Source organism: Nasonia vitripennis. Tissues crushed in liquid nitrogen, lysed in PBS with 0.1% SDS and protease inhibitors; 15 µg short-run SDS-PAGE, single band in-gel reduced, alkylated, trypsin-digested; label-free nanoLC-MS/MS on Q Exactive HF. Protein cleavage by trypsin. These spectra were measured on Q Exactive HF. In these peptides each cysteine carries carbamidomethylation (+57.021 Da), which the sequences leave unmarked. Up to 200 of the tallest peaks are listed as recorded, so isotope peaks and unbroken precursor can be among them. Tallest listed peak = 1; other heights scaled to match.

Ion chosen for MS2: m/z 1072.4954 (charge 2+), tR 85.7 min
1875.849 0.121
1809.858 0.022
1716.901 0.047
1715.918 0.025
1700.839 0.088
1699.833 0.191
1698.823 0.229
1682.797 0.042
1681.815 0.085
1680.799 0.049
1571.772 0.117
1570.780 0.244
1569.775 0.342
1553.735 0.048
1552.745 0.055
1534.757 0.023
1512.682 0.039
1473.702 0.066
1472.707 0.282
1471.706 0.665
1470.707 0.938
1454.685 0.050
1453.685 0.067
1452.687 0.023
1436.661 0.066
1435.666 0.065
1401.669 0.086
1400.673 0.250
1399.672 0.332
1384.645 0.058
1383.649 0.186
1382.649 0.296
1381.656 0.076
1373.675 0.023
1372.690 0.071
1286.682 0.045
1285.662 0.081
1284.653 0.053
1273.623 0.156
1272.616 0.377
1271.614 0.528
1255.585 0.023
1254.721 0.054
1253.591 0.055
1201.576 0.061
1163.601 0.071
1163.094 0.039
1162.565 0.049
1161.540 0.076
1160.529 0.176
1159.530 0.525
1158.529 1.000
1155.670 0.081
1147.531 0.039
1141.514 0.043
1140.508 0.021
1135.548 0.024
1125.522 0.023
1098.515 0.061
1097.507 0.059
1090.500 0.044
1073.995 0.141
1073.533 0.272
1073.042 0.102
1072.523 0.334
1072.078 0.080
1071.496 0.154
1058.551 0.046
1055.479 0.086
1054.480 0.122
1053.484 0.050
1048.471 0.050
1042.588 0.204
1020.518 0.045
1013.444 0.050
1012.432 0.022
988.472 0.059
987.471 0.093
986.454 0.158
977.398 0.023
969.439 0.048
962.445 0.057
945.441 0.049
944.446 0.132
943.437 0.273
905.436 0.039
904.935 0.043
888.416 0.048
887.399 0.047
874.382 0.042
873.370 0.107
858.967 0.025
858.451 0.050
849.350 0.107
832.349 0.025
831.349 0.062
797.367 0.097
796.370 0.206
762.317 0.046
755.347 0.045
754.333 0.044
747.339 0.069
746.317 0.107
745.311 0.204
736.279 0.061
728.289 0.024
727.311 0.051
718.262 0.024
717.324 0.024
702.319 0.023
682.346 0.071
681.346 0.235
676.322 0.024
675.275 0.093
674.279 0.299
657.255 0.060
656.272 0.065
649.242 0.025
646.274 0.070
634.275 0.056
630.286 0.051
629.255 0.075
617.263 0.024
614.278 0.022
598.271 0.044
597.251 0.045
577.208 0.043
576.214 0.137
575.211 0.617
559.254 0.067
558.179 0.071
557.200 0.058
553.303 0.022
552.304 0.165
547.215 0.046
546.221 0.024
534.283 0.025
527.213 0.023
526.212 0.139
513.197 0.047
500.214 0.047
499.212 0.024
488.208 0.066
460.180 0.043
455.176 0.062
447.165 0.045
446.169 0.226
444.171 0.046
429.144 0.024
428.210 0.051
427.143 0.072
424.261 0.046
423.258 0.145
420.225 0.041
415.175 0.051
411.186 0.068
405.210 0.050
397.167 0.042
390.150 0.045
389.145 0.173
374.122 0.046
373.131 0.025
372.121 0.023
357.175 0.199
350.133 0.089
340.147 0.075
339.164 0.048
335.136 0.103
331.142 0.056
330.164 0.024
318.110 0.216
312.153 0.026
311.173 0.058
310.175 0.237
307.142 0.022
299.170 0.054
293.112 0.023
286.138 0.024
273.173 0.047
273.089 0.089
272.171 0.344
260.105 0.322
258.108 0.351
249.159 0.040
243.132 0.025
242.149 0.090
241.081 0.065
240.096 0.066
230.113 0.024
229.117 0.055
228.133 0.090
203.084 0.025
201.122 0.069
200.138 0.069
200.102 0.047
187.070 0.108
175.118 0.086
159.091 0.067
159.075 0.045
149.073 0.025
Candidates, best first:
#1 DAMQEVAQLSQFDEELYK	99%
Modifications: none
Chemical formula: C93H142N22O34S
Protein match: serine--tRNA ligase (100114394, A0A7M7G4X7)
Protein positions: 233-250
Species: Nasonia vitripennis
Neutral mass: 2142.976 Da
Order not fixed by the main ion series: D1-A2, S10-Q11, Y17-K18
Annotated peaks: 159.075 a2, 187.070 b2, 200.102 internal-AQ, 201.122 internal-LS, 203.084 internal-AM, 229.117 internal-EV, 230.113 internal-QE-CO, 240.096 internal-QE-H2O, 242.149 internal-QL, 243.132 internal-EL, 258.108 internal-QE, 260.105 internal-MQ, 299.170 internal-VAQ, 310.175 y2, 318.110 b3, 331.142 internal-AMQ, 339.164 internal-QEV-H2O, 357.175 internal-QEV, 389.145 internal-MQE, 390.150 internal-MQE 13C, 423.258 y3, 424.261 y3 13C, 428.210 internal-QEVA, 429.144 b4-NH3, 446.169 b4, 547.215 a5, 552.304 y4, 553.303 y4 13C, 557.200 b5-H2O, 558.179 b5-NH3, 575.211 b5, 576.214 b5 13C, 656.272 b6-H2O, 657.255 b6-NH3, 674.279 b6, 681.346 y5, 682.346 y5 13C, 717.324 a7, 727.311 b7-H2O, 728.289 b7-NH3, 745.311 b7, 746.317 b7 13C, 796.370 y6, 797.367 y6 13C, 873.370 b8, 904.935 y15-H2O++, 905.436 y15-H2O++ 13C, 943.437 y7, 944.446 y7 13C, 969.439 b9-NH3, 986.454 b9, 1053.484 y8-H2O, 1054.480 y8-NH3, 1055.479 y8-NH3 13C, 1140.508 y9-H2O, 1158.529 y9, 1159.530 y9 13C, 1160.529 y9 13C2, 1161.540 y9 13C3, 1253.591 y10-H2O, 1271.614 y10, 1272.616 y10 13C, 1273.623 y10 13C2, 1381.656 y11-H2O, 1382.649 y11-NH3, 1383.649 y11-NH3 13C, 1384.645 y11-NH3 13C2, 1399.672 y11, 1400.673 y11 13C, 1401.669 y11 13C2, 1452.687 y12-H2O, 1453.685 y12-NH3, 1454.685 y12-NH3 13C, 1470.707 y12, 1471.706 y12 13C, 1472.707 y12 13C2, 1473.702 y12 13C3, 1552.745 y13-NH3, 1553.735 y13-NH3 13C, 1569.775 y13, 1570.780 y13 13C, 1571.772 y13 13C2, 1680.799 y14-H2O, 1681.815 y14-H2O 13C, 1698.823 y14, 1699.833 y14 13C, 1700.839 y14 13C2, 1809.858 y15-NH3